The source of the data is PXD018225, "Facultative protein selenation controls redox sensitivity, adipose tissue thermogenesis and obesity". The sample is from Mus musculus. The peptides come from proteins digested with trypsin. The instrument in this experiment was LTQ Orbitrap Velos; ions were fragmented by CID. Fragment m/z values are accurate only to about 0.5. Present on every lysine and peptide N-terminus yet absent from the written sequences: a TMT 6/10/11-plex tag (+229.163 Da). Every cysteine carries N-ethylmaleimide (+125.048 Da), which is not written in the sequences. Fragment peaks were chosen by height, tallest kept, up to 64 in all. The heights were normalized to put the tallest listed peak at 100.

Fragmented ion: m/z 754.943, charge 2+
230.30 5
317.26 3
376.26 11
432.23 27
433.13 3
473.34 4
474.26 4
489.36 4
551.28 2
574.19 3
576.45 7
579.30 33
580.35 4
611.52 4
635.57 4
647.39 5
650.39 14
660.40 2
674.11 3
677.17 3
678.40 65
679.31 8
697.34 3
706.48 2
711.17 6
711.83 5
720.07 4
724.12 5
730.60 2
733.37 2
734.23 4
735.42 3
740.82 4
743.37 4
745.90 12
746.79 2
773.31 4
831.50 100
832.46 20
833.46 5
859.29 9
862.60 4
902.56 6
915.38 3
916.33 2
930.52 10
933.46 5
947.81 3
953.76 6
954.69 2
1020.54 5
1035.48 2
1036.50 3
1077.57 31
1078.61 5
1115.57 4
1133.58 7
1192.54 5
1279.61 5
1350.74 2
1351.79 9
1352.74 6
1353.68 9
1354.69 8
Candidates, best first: {"SDFVPSASIK": 0.99}
Molecular formula: C63[13C]8H115N13[15N]2O20; Theoretical neutral mass: 1507.8652 Da; Intensity explained: 70%; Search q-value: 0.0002; From protein: Vacuolar protein sorting 13D (Vps13d, B1ART2); Location: 2121-2130; Species: Mus musculus; Observed mass: 1507.871 Da; Residues whose order the peaks leave open: P5-S6
Fragment ions: [(317.26, "b1"), (376.26, "y1"), (432.23, "b2"), (433.13, "b2 isotope"), (489.36, "y2"), (551.28, "a3"), (576.45, "y3"), (579.30, "b3"), (580.35, "b3 isotope"), (647.39, "y4"), (650.39, "a4"), (660.40, "b4-H2O"), (678.40, "b4"), (679.31, "b4 isotope"), (745.90, "prec-H2O++"), (831.50, "y6"), (832.46, "y6 isotope"), (915.38, "b7-H2O"), (930.52, "y7"), (933.46, "b7"), (1020.54, "b8"), (1077.57, "y8"), (1078.61, "y8 isotope"), (1115.57, "b9-H2O"), (1133.58, "b9")]